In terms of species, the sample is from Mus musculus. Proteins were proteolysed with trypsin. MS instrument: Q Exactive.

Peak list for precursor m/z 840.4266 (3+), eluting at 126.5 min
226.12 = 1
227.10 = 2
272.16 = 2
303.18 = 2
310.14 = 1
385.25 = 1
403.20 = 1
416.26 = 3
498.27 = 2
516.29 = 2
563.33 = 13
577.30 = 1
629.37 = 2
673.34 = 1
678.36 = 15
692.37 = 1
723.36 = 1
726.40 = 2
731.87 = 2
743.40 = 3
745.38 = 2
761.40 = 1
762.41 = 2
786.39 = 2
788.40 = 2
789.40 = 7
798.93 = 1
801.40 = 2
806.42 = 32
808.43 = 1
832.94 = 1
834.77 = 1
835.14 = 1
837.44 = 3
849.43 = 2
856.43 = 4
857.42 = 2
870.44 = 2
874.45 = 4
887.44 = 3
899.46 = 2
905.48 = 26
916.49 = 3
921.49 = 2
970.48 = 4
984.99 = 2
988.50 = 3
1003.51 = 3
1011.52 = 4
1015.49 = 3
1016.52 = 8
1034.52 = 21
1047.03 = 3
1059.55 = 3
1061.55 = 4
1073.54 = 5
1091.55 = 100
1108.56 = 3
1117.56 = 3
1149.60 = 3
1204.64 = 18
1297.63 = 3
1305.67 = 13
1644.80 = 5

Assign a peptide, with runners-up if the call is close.
TGILMLNMGGPETLGEVQDFLQR (prob. 99%)

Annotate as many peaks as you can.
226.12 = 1 ?
227.10 = 2 PE internal
272.16 = 2 b3
303.18 = 2 y2
310.14 = 1 ?
385.25 = 1 b4
403.20 = 1 ?
416.26 = 3 y3
498.27 = 2 b5-H2O
516.29 = 2 b5
563.33 = 13 y4
577.30 = 1 ?
629.37 = 2 b6
673.34 = 1 ?
678.36 = 15 y5
692.37 = 1 ?
723.36 = 1 ?
726.40 = 2 ?
731.87 = 2 ?
743.40 = 3 ?
745.38 = 2 ?
761.40 = 1 ?
762.41 = 2 ?
786.39 = 2 y14-NH3 2+
788.40 = 2 y6-H2O
789.40 = 7 y6-NH3
798.93 = 1 ?
801.40 = 2 ?
806.42 = 32 y6
808.43 = 1 ?
832.94 = 1 ?
834.77 = 1 ?
835.14 = 1 ?
837.44 = 3 ?
849.43 = 2 ?
856.43 = 4 b8-H2O
857.42 = 2 b8-NH3
870.44 = 2 ?
874.45 = 4 b8
887.44 = 3 ?
899.46 = 2 ?
905.48 = 26 y7
916.49 = 3 ?
921.49 = 2 ?
970.48 = 4 b10-H2O
984.99 = 2 ?
988.50 = 3 b10
1003.51 = 3 ?
1011.52 = 4 ?
1015.49 = 3 ?
1016.52 = 8 y8-H2O
1034.52 = 21 y8
1047.03 = 3 ?
1059.55 = 3 ?
1061.55 = 4 ?
1073.54 = 5 y9-H2O
1091.55 = 100 y9
1108.56 = 3 ?
1117.56 = 3 ?
1149.60 = 3 ?
1204.64 = 18 y10
1297.63 = 3 b13-H2O
1305.67 = 13 y11
1644.80 = 5 ?

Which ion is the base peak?
It is y9 at m/z 1091.55: the last 9 residues (GEVQDFLQR), charge 1+.